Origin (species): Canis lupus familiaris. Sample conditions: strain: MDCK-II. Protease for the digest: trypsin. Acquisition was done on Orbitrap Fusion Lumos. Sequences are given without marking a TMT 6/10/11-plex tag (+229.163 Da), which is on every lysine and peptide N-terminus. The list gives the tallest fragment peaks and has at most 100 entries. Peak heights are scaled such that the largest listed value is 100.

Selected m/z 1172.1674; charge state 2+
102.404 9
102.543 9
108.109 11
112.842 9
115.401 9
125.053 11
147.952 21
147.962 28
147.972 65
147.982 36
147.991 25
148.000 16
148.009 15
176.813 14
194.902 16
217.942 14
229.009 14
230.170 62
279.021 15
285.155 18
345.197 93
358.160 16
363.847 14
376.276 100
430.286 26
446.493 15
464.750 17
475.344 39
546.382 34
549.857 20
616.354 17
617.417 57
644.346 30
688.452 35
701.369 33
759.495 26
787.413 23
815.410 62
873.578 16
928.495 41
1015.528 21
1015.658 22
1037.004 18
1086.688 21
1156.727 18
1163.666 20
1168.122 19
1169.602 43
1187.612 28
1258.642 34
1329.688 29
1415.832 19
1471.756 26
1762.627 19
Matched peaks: 376.276 y1; 345.197 b1; 815.410 b6; 230.170 cleaved tag; 617.417 y4; 1169.602 b10-H2O; 928.495 b7; 475.344 y2; 688.452 y5; 546.382 y3; 1258.642 b11; 701.369 b5; 644.346 b4; 1329.688 b12; 1187.612 b10; 759.495 y6; 1471.756 b14; 430.286 a2; 787.413 a6; 1015.528 b8; 1163.666 prec-NH3++; 1415.832 y14; 285.155 int GNL; 1156.727 y11; 616.354 a4
Call: DIGEGNLSTAAAAALAAAAVK
Conf.: 99%
Modified residues: only the fixed ones
Chemical formula: C96[13C]8H177N25[15N]2O33
Mass error: -0.4 ppm
Source protein: SWI/SNF related BAF chromatin remodeling complex subunit C2 (SMARCC2, A0A8C0N9D0)
Species: Canis lupus
Precursor neutral mass: 2342.320 Da
Order taken from the database: I2-E4, T9-A10